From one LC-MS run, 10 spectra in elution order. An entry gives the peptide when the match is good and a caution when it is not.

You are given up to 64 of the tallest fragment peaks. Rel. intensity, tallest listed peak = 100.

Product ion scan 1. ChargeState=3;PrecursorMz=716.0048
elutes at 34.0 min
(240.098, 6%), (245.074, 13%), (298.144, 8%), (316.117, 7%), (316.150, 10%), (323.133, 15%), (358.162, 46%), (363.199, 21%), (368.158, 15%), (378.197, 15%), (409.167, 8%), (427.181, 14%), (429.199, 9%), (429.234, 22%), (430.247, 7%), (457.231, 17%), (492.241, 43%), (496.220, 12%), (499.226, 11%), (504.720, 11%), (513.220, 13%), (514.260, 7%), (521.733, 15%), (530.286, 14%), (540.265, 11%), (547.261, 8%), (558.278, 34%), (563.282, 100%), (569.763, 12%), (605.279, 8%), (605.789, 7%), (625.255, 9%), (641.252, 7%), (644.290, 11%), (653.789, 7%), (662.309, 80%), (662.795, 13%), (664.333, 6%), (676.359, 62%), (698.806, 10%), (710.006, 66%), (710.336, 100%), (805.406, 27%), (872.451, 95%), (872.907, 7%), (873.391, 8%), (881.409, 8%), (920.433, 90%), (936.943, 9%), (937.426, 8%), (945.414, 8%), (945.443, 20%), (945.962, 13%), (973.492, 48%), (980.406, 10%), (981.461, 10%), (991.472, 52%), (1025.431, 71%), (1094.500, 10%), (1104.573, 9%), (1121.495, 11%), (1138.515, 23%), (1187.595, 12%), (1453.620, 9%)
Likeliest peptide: unidentified

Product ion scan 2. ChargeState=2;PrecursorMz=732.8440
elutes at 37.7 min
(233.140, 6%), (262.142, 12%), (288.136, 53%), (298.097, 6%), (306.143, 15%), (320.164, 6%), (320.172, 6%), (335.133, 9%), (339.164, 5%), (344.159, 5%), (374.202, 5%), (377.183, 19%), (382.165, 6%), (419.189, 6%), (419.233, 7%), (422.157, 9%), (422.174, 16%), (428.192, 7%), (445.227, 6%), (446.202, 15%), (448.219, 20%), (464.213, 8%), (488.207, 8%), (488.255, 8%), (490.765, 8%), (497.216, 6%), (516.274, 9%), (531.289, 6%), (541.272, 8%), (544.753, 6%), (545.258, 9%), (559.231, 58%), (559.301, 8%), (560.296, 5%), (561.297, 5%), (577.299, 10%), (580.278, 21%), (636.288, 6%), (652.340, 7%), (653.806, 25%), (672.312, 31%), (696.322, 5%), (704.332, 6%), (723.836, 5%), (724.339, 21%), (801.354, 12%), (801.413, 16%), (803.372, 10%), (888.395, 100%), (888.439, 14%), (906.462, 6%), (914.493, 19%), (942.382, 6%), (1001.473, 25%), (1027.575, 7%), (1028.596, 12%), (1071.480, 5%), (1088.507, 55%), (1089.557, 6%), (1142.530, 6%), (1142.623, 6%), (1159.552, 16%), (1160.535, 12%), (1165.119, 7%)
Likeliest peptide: TFQSLSELHC[Carbamidomethyl]DK, probability 60% or TFSQLSELHC[Carbamidomethyl]DK, probability 15%
The peaks leave doubt about the order of one residue pair.
Peak assignments for the first candidate:
262.142  y2
298.097  int. HC[Carbamidomethyl]
377.183  b3
422.174  y3
446.202  b4-H2O
464.213  b4
544.753  y9^2
559.231  y4
577.299  b5
672.312  y5
723.836  parent-H2O^2
724.339  parent-NH3^2
801.354  y6
888.395  y7
888.439  b8-H2O
906.462  b8
1001.473  y8
1071.480  y9-NH3
1088.507  y9

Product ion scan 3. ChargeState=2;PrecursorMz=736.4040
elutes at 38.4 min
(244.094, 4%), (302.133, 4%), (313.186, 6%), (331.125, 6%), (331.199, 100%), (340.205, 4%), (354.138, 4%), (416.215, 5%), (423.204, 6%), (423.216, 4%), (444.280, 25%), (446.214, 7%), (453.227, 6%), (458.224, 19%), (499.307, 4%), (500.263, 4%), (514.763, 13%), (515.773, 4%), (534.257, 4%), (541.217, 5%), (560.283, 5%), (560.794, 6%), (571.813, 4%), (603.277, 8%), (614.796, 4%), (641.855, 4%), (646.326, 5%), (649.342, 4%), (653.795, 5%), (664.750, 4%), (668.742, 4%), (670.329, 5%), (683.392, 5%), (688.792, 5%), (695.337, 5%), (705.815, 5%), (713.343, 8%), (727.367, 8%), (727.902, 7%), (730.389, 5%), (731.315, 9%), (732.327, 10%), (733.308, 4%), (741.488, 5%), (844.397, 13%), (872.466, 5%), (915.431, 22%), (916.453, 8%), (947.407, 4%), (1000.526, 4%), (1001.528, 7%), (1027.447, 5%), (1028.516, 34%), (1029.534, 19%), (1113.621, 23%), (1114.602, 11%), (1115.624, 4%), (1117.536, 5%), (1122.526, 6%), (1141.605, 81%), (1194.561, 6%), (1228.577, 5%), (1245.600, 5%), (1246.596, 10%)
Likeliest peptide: RVC[Carbamidomethyl]EE[Carbamidomethyl]IAIIPSK, probability 30% or RVC[Carbamidomethyl]E[Carbamidomethyl]EIAIIPSK, probability 25% or [Carbamidomethyl]-RVC[Carbamidomethyl]EEIAIIPSK, probability 20%
Same sequence; the site is what is uncertain.
Peak assignments for the first candidate:
313.186  y3-H2O
331.199  y3
416.215  b3
444.280  y4
458.224  b7^2
514.763  b8^2
649.342  y11-H2O^2
731.315  b5
741.488  y7
844.397  b6
915.431  b7
1000.526  a8
1028.516  b8
1141.605  b9

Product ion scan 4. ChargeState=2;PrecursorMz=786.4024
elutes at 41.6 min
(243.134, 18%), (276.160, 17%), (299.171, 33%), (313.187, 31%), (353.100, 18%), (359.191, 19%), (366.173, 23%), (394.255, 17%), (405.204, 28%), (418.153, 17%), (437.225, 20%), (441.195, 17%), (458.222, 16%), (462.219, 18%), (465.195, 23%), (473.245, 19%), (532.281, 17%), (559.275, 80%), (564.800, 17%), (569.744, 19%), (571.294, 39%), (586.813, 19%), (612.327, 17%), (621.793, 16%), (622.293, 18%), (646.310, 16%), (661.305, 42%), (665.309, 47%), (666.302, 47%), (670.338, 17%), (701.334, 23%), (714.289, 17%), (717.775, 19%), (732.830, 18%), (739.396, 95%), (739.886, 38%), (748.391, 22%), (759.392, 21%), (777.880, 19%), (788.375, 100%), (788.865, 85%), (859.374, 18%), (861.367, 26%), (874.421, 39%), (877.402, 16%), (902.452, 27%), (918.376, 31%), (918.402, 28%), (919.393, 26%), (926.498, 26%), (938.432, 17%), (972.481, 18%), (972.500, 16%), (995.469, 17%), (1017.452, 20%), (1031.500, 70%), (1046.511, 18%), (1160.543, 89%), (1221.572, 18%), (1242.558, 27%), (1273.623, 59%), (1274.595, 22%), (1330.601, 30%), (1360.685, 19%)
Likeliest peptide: [Carbamidomethyl]-GVVTNGLDLSPADEK, probability 70%
Peak assignments:
276.160  y2
313.187  b3
462.219  y4
559.275  y5
621.793  y12-NH3^2
622.293  y12-NH3^2 isotope
646.310  y6
759.392  y7
777.880  parent-NH3^2
874.421  y8
926.498  b9

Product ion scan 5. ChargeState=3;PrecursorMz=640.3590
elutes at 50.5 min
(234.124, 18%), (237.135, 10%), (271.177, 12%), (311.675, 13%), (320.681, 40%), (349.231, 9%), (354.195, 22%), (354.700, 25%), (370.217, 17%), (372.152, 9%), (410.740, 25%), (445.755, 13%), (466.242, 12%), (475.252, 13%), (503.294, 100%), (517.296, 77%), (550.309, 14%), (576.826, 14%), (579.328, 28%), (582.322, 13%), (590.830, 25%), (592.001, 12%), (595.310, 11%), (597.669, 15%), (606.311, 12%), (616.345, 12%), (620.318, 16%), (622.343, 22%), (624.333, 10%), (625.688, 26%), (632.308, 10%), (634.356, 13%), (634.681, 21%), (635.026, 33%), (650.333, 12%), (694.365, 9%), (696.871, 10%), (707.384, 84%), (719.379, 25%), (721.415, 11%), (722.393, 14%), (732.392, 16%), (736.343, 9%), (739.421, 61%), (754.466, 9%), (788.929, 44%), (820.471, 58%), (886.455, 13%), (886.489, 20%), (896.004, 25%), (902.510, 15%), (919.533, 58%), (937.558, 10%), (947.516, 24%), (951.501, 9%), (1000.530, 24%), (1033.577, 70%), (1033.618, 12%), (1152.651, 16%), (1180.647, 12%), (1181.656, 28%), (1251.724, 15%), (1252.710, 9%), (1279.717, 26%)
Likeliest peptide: [Carbamidomethyl]-APIRPDIVNFVHTNLR, probability 80%
Peak assignments:
237.135  int. VH
271.177  y2-NH3
311.675  y5-H2O^2
320.681  y5^2
354.195  b6^2
370.217  y6^2
410.740  b7^2
466.242  int. HTNL
503.294  y4
517.296  b9^2
550.309  y9^2
579.328  int. PIRPD
582.322  b10-NH3^2
590.830  b10^2
597.669  y15^3
622.343  y5-H2O
634.356  parent-H2O^3
634.681  parent-NH3^3
707.384  b6
721.415  y6-H2O
722.393  y6-NH3
739.421  y6
820.471  b7
886.489  y7
896.004  y15^2
902.510  b8-NH3
919.533  b8
1000.530  y8
1033.577  b9
1152.651  a10
1180.647  b10
1251.724  a11
1279.717  b11

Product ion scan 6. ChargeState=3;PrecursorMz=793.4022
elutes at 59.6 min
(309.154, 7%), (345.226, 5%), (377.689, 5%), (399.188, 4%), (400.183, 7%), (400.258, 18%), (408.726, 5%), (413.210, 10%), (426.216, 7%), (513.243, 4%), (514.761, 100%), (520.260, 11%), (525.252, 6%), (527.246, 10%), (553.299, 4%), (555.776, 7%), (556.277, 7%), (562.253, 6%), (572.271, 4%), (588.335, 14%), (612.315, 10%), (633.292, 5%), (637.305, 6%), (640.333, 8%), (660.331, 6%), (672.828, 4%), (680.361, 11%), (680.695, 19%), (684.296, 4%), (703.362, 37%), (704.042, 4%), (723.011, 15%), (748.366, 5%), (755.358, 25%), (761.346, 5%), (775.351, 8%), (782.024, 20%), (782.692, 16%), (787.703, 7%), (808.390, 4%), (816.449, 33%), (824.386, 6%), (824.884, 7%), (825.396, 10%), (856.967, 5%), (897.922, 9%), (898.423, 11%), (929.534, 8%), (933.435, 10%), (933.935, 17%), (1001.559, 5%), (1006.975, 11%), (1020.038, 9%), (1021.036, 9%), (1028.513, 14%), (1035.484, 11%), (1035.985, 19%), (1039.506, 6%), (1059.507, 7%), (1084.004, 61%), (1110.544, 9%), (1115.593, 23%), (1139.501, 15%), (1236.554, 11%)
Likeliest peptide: YAPTEAQLNAVDALIDSM[Carbamidomethyl]SLAK, probability 25% or YAPTEAQLNAVDALID[Carbamidomethyl]SMSLAK, probability 15%
Same sequence; the site is what is uncertain.
Peak assignments for the first candidate:
400.258  y4-H2O
553.299  y10^2
562.253  b5
633.292  b6
761.346  b7
808.390  y7
1059.507  b10

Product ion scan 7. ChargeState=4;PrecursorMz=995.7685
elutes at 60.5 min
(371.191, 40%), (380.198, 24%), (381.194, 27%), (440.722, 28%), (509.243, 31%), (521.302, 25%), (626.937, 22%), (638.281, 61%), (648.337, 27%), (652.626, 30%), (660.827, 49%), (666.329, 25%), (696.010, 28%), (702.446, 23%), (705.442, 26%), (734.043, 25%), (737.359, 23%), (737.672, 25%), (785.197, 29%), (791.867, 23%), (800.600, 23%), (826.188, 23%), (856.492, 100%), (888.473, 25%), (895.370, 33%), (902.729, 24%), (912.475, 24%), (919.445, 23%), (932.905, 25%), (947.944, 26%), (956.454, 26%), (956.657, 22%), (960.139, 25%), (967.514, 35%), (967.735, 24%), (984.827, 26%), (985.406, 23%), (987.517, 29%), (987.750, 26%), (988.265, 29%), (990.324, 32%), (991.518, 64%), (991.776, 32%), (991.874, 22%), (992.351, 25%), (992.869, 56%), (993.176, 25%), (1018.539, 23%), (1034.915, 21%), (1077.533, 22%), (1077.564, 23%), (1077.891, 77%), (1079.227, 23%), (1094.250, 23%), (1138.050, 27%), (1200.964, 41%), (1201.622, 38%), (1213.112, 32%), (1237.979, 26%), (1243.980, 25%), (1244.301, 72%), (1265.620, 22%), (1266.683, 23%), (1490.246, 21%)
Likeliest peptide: LHEEEIQELQAQIQEQH[Carbamidomethyl]VQIDVDVSKPDLTAALR, probability 20% or LHEEEIQELQAQIQEQHVQID[Carbamidomethyl]VDVSKPDLTAALR, probability 5% or LHEEEIQELQAQIQEQHVQIDVD[Carbamidomethyl]VSKPDLTAALR, probability 5% or LHEEEIQELQAQIQE[Carbamidomethyl]QHVQIDVDVSKPDLTAALR, probability 5%
Same sequence; the site is what is uncertain.
Peak assignments for the first candidate:
380.198  b3
509.243  b4
638.281  b5
660.827  b11^2
856.492  y8
1200.964  y31^3
1201.622  y21-NH3^2
1243.980  y32^3
1266.683  y22^2
1490.246  b25-NH3^2

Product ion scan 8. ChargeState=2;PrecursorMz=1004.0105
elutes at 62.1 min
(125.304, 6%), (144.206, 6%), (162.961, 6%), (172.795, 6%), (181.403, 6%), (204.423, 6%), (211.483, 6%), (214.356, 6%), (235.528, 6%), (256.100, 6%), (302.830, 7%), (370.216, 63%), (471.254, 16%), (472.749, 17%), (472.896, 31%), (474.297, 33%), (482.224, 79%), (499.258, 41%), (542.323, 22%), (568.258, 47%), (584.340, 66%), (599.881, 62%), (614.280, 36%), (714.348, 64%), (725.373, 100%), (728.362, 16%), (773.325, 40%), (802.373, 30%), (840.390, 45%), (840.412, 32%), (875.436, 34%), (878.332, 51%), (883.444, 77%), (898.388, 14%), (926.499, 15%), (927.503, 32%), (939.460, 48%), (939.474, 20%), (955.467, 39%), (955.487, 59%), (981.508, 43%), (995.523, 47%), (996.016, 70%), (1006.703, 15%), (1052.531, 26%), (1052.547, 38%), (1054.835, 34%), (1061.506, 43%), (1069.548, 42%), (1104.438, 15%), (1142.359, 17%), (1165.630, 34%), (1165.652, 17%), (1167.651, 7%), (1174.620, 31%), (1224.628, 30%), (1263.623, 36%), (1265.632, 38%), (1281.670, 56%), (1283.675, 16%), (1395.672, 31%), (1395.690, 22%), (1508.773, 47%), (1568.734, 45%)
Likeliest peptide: LQQELDDLLVDLDH[Carbamidomethyl]QR, probability 60% or LQQELDDLLVDLD[Carbamidomethyl]HQR, probability 15%
Same sequence; the site is what is uncertain.
Peak assignments for the first candidate:
370.216  b3
471.254  a4
482.224  b4-NH3
499.258  b4
725.373  y5
840.390  y6
883.444  y14^2
939.460  y7
955.467  b8
1052.547  y8
1165.630  y9
1263.623  y10-NH3
1265.632  b11-NH3
1395.690  y11
1508.773  y12

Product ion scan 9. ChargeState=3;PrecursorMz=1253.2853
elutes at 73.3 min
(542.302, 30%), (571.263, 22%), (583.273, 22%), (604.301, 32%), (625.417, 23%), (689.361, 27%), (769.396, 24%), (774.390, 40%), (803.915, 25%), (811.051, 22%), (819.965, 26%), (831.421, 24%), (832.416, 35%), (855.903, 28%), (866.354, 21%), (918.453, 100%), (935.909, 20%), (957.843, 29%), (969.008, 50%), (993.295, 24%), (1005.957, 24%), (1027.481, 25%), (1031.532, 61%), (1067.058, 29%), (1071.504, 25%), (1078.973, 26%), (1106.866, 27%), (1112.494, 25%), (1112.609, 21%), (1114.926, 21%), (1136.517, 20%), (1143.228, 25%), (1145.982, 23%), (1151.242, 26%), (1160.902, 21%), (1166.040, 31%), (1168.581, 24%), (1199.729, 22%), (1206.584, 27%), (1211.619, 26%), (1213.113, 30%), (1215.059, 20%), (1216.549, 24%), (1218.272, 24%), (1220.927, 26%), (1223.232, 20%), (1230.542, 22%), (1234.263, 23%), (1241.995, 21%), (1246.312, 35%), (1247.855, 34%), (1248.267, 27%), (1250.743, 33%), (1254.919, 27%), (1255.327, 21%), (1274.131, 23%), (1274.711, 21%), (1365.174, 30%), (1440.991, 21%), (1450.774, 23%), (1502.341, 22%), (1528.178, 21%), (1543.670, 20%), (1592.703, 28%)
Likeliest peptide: [Carbamidomethyl]-AAIQTFQNTYQVLAVTFNDTSDQIISGGIDNDIK, probability 35%
Peak assignments:
542.302  b5
604.301  y5
689.361  b6
774.390  y7
831.421  y8
918.453  y9
1031.532  y10
1168.581  y22^2

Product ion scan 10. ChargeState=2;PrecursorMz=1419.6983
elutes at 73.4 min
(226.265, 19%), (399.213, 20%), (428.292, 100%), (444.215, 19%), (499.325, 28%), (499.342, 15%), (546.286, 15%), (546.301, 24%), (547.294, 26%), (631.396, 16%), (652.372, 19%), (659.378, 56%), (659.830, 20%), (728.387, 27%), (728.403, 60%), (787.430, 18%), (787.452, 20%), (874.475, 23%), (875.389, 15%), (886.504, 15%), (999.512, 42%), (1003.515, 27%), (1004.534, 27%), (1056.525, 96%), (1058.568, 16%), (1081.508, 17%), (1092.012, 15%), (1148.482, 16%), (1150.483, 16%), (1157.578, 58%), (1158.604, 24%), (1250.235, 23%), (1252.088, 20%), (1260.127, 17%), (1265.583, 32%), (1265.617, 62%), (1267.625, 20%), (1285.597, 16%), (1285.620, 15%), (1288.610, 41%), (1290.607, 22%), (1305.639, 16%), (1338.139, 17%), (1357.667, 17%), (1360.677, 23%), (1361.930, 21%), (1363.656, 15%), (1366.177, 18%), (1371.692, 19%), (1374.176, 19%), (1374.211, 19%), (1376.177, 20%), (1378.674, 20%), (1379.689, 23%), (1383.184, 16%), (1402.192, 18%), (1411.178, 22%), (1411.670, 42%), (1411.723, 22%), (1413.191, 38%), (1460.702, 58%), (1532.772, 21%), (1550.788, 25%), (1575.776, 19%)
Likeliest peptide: [Carbamidomethyl]-IVEFLQSFDEITAMTGDGVNDAPALK, probability 70%
Peak assignments:
428.292  y4
499.325  y5
546.286  b4
659.378  b5
728.387  y7
787.430  b6
874.475  b7
999.512  y10
1003.515  b8-H2O
1056.525  y11
1081.508  y21-H2O^2
1157.578  y12
1265.617  b10
1288.610  y13
1360.677  b11-H2O
1378.674  b11
1411.178  parent-NH3^2
1411.670  parent-NH3^2 isotope
1460.702  y15
1532.772  b13-H2O
1550.788  b13

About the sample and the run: Species sampled: Homo sapiens. The study asks which C-terminal tail residues of glucagon-family class B1 GPCRs (GCGR, GIPR, GLP-1R) become phosphorylated after agonist stimulation. In this bottom-up dataset, HEK293-derived cells transiently expressing FLAG-tagged GCGR or GIPR were stimulated for 10 min with 1 µM native peptide agonist or DMSO vehicle. In a further GCGR experiment, cells were treated with a biotinylated agonist or antagonist and the receptor was enriched on streptavidin. Receptors were immunoprecipitated or enriched and digested with trypsin for phosphopeptide quantification. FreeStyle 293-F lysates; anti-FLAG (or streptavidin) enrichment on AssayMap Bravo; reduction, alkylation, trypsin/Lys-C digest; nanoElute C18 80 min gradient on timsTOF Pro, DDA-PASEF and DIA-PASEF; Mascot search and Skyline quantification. Recorded for this sample: strain: FreeStyle 293-F; material: cells; treatment: vehicle (DMSO); time: 10 min. Enzyme: trypsin.